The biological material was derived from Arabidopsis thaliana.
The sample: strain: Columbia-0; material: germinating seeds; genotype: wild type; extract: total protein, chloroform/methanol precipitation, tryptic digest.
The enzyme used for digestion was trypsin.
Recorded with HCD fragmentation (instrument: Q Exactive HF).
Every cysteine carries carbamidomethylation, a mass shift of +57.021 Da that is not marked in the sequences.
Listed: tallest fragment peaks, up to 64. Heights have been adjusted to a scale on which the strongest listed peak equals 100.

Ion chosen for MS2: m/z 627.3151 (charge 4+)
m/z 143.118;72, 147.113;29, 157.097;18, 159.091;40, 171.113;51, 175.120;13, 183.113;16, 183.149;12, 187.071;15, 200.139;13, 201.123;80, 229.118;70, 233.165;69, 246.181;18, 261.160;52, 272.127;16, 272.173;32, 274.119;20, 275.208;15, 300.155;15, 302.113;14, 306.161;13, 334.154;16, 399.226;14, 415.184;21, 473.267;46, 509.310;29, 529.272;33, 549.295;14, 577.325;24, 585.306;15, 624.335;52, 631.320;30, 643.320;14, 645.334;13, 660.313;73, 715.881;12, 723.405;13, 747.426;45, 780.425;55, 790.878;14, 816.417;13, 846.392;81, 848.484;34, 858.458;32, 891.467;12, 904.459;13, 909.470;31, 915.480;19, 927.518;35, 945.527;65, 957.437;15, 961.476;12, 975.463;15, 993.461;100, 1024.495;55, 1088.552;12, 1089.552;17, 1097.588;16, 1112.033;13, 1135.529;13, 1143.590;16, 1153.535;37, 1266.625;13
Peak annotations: y1 147.113 | y2 275.208 | y4 509.310 | y5 624.335 | y6 723.405 | y7 780.425 | y8 909.470 | y9 1024.495 | y10 1153.535 | y11 1266.625 | y14²⁺ 790.878 | y16²⁺ 904.459 | y17²⁺ 961.476 | y19²⁺ 1112.033 | b2 171.113 | b4 399.226 | b5 585.306 | y10-H2O 1135.529 | a2 143.118 | internal-GVD 272.127 | imm(W) 159.091
Candidate peptides:
  LGIDWNKVGEQLEDEGVDSFKK | probable, 90%
Elemental formula: C111H172N28O38
Calculated monoisotopic mass: 2505.2387 Da
Mass error: -3.0 ppm
Backbone bonds with an ion: 16 of 21
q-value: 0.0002
Neutral mass: 2505.231 Da